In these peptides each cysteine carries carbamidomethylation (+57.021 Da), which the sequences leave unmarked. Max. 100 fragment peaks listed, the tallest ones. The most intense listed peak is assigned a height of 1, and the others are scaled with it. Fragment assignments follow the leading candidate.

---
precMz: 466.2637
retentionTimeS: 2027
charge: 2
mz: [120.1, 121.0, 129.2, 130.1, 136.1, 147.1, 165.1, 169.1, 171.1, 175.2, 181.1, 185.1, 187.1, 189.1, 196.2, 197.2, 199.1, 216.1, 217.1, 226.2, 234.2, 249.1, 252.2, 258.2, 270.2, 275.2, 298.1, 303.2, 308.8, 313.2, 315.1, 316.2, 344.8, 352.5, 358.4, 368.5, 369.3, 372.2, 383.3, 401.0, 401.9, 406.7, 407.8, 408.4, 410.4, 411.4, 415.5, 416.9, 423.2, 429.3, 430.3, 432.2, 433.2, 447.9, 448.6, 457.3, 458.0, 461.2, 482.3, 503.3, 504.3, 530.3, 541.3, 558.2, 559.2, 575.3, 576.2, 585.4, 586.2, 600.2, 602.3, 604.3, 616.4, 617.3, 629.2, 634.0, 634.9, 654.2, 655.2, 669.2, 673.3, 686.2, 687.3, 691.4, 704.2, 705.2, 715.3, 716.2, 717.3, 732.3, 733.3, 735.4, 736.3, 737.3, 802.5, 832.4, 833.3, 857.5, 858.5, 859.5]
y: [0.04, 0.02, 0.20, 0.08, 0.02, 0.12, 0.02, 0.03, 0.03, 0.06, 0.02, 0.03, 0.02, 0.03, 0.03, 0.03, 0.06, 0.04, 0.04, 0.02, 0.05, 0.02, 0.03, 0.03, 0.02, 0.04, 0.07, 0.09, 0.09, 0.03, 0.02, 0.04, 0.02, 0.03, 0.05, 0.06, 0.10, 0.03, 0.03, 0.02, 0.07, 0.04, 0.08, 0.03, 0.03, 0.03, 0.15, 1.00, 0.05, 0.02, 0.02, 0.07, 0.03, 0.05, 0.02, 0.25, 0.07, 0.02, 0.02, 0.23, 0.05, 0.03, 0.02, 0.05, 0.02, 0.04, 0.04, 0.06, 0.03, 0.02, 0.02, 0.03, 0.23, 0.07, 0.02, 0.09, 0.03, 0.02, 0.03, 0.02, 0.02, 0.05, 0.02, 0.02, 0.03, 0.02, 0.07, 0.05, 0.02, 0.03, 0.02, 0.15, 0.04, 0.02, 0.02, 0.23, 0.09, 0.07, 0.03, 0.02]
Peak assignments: {"189.1": "a2", "199.1": "b2-H2O", "298.1": "b3-H2O", "303.2": "y2", "308.8": "y5++", "316.2": "b3", "429.3": "b4", "432.2": "y3", "433.2": "y3 M+1", "457.3": "p-H2O++", "482.3": "b5-H2O", "503.3": "y4", "504.3": "y4 M+1", "616.4": "y5", "617.3": "y5 M+1", "629.2": "b6", "715.3": "y6", "802.5": "y7"}
Peptide call: ESVLAEKR
P(correct): 99%
Modified residues: none; Formula: C39H70N12O14; Monoisotopic mass: 930.5134 Da; Precursor mass error: -0.6 ppm; From protein: Pre-rRNA-processing protein TSR1 homolog (Tsr1, Q5SWD9); Location: 66-73; Protein's organism: Mus musculus; Order not fixed by the main ion series: K7-R8

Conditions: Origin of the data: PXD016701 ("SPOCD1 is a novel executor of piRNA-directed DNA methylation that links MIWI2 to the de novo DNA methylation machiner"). The biological source of the sample is Mus musculus. Sample details: material: foetal testis; time: embryonic day 16.5; genotype: wild type; treatment: benzonase; extract: anti-HA immunoprecipitation. The digest was prepared with trypsin. MS instrument: Orbitrap Fusion Lumos | fragmentation: HCD. Fragment m/z values are accurate only to about 0.5.